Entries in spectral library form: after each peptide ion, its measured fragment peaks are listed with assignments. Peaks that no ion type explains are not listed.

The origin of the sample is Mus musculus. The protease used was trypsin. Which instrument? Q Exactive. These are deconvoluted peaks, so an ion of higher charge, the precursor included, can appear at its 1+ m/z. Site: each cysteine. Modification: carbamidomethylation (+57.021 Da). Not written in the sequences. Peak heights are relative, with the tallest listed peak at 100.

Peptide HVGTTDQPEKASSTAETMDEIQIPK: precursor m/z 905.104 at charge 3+
110.072 38 imm. H
129.102 46 y1-H2O
147.113 15 y1
209.140 62 a2
226.155 15 y2-H2O
237.135 61 b2
244.166 100 y2
355.197 10 int(PEK)
357.250 15 y3
496.246 15 b5
611.280 24 b6
711.333 13 b14-H2O 2+
739.337 51 b7
842.461 9 y7
965.432 27 b9
973.506 11 y8
1074.551 16 y9
1164.559 14 b11
1179.040 11 b22 2+
1203.594 17 y10
1251.595 10 b12
1549.733 14 y14
1620.787 10 y15
1639.759 9 b16
1740.803 12 b17
2115.919 30 b20
2477.174 35 y23
Match confidence: 0.99